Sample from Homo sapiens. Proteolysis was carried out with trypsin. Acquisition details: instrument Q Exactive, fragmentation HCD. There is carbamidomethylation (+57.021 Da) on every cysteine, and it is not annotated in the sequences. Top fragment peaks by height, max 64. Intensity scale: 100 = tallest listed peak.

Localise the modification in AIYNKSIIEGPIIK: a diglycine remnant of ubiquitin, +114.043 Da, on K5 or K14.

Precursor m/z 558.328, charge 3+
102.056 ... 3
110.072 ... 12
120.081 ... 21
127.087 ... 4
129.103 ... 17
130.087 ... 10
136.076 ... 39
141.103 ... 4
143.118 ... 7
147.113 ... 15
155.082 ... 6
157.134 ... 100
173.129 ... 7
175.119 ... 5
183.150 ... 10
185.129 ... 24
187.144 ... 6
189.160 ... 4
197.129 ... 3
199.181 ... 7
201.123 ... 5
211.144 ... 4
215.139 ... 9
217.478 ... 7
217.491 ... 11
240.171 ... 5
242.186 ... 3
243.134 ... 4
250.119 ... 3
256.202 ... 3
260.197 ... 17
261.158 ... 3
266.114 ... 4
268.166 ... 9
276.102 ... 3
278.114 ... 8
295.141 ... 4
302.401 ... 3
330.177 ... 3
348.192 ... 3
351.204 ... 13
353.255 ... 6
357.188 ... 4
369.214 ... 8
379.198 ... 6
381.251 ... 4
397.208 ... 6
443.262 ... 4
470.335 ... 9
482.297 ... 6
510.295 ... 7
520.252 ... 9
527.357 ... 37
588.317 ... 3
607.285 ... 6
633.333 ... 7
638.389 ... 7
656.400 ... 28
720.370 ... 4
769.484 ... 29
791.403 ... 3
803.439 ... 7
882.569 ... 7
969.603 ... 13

It sits on K5: AIYNK[GG]SIIEGPIIK. ion(s): y5 at 527.357, y6 at 656.400 and y7 at 769.484 | fits: K5 | does not fit: K14.

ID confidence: 0.99
Fragment matches: 147.113 (y1), 260.197 (y2), 187.144 (y3^2), 470.335 (y4), 527.357 (y5), 656.400 (y6), 769.484 (y7), 882.569 (y8), 969.603 (y9), 185.129 (b2), 348.192 (b3), 791.403 (b6), 129.103 (y1-H2O), 130.087 (y1-NH3), 242.186 (y2-H2O), 638.389 (y6-H2O), 157.134 (a2), 127.087 (internal-GP-CO), 155.082 (internal-GP), 173.129 (internal-SI-CO), 183.150 (internal-PI-CO), 201.123 (internal-SI), 211.144 (internal-PI), 215.139 (internal-IE-CO), 243.134 (internal-IE), 250.119 (internal-YN-CO), 268.166 (internal-GPI), 278.114 (internal-YN), 330.177 (internal-K[GG]S), 357.188 (internal-NK[GG]), 381.251 (internal-GPII), 397.208 (internal-IEGP), 443.262 (internal-K[GG]SI), 520.252 (internal-YNK[GG]), 607.285 (internal-YNK[GG]S), 633.333 (internal-IYNK[GG]), 102.056 (immonium E), 136.076 (immonium Y)